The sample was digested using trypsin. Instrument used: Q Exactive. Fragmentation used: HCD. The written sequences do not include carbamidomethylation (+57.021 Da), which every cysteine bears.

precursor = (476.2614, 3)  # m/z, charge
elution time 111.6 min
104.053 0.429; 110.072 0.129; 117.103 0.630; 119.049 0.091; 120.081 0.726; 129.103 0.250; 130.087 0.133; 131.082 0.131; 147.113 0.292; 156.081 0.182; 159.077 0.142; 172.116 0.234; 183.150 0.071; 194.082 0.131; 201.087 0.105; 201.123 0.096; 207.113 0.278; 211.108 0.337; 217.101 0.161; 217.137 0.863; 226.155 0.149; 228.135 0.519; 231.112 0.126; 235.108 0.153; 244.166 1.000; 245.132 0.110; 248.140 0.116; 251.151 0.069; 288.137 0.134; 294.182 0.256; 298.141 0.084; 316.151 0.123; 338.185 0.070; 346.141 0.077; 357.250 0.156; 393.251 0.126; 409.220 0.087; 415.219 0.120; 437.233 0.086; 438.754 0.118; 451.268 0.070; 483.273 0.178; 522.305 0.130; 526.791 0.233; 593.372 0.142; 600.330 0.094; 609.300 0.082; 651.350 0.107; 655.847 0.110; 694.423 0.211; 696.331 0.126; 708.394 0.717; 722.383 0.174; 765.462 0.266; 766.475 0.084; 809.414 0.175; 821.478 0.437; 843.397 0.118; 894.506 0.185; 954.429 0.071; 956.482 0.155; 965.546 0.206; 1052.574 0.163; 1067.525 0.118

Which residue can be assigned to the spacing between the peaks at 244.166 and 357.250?
The residue matching the gap of 113.084 is leucine or isoleucine (L/I), residue mass 113.084.

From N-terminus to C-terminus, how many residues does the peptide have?
A total of 13 residues.

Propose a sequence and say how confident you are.
VQFSAEASHLLPK
Assignment confidence: high

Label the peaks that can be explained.
110.072 is Imm-H, 120.081 is Imm-F, 129.103 is y_1-H2O, 130.087 is y_1-NH3, 147.113 is y_1, 211.108 is b_2-NH3, 226.155 is y_2-H2O, 228.135 is b_2, 244.166 is y_2, 338.185 is SHL internal, 357.250 is y_3, 409.220 is ASHL internal, 438.754 is y_8-H2O++, 451.268 is SHLL internal, 483.273 is y_9++, 526.791 is y_10++, 600.330 is y_11++, 655.847 is y_12-NH3++, 694.423 is y_6, 765.462 is y_7, 894.506 is y_8, 965.546 is y_9, 1052.574 is y_10

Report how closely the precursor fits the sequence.
Calculation gives m/z 476.2611, hence an error of +0.5 ppm.

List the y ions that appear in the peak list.
y1, y2, y3, y6, y7, y8, y9, y10 and y11.

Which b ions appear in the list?
b2.